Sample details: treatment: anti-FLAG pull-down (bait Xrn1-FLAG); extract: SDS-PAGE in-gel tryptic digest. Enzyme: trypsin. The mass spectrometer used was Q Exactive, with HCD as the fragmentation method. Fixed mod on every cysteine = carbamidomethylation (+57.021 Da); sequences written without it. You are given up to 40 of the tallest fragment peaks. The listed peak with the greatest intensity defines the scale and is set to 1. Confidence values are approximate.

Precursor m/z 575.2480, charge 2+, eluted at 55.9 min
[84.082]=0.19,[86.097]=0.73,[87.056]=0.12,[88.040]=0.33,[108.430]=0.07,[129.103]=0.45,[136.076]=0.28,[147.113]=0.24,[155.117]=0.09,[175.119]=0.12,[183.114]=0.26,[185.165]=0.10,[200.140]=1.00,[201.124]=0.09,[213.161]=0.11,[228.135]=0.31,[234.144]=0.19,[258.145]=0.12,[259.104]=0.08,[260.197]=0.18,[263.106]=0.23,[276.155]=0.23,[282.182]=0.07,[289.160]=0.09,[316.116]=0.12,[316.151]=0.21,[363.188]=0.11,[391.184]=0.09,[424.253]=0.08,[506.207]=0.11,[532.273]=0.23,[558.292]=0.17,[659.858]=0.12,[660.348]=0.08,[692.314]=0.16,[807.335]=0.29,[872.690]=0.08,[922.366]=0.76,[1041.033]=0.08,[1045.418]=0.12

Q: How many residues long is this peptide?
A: Its length is 10 residues.

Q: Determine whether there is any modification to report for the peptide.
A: No modification to report.

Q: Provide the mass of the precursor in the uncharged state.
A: Result 1148.481 Da; calc: (m/z − 1.00728) × 2.

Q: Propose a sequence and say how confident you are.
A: NLDDSVDDEK
Confidence: very high, 99%

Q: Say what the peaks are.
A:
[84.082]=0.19 [imm K-NH3],[86.097]=0.73 [imm L/I],[87.056]=0.12 [a1],[88.040]=0.33 [imm D],[108.430]=0.07 [?],[129.103]=0.45 [y1-H2O],[136.076]=0.28 [?],[147.113]=0.24 [y1],[155.117]=0.09 [?],[175.119]=0.12 [?],[183.114]=0.26 [?],[185.165]=0.10 [?],[200.140]=1.00 [a2],[201.124]=0.09 [?],[213.161]=0.11 [?],[228.135]=0.31 [b2],[234.144]=0.19 [?],[258.145]=0.12 [y2-H2O],[259.104]=0.08 [?],[260.197]=0.18 [?],[263.106]=0.23 [?],[276.155]=0.23 [y2],[282.182]=0.07 [?],[289.160]=0.09 [?],[316.116]=0.12 [?],[316.151]=0.21 [?],[363.188]=0.11 [?],[391.184]=0.09 [y3],[424.253]=0.08 [?],[506.207]=0.11 [y4],[532.273]=0.23 [?],[558.292]=0.17 [?],[659.858]=0.12 [?],[660.348]=0.08 [?],[692.314]=0.16 [y6],[807.335]=0.29 [y7],[872.690]=0.08 [?],[922.366]=0.76 [y8],[1041.033]=0.08 [?],[1045.418]=0.12 [?]